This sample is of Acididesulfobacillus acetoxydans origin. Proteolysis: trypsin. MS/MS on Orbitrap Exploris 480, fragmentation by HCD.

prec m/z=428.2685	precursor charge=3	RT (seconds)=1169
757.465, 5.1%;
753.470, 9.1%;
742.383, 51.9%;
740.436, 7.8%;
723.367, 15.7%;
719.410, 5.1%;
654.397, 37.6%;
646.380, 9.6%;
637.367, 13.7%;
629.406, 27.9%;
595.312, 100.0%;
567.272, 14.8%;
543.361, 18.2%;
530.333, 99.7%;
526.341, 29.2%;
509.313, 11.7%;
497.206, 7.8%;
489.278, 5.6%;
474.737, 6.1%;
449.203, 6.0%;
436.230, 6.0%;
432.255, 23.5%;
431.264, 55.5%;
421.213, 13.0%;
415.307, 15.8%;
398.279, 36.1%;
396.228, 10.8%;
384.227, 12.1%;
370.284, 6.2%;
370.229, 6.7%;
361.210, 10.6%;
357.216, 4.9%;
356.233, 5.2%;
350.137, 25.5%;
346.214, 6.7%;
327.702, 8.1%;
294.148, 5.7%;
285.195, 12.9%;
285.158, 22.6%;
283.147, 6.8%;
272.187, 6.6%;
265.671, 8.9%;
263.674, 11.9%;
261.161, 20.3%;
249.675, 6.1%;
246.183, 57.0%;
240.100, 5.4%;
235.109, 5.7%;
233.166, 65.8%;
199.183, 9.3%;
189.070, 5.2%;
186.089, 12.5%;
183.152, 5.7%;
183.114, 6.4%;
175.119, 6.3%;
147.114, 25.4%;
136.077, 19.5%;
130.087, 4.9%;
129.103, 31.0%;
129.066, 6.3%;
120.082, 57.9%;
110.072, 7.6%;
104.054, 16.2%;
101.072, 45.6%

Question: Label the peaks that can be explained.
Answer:
101.07: Q immonium
129.10: y1-H2O
130.09: y1-NH3
147.11: y1
246.18: y2
263.67: b5^2+
265.67: y5^2+
285.16: int. VGQ
285.20: b3
327.70: b6^2+
356.23: y3-H2O
357.22: y3-NH3
370.28: a4
384.23: int. QVVG
398.28: b4
431.26: y4
509.31: b5-NH3
526.34: b5
530.33: y5
629.41: y6
637.37: b6-NH3
654.40: b6
740.44: y7-NH3
753.47: b7
757.47: y7

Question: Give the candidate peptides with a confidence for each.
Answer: KGVLQQVVGQVK (confident)

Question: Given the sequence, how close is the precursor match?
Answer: The deviation from the calculated m/z of 428.2662 is +5.3 ppm.

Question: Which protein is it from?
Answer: ABC transporter (DEACI_2835, A0A8S0WGT0), residues 35 to 46.

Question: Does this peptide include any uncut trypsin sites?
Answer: The chain stayed uncut after K1, which makes 1.

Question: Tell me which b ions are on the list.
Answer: b3, b4, b5, b6 and b7.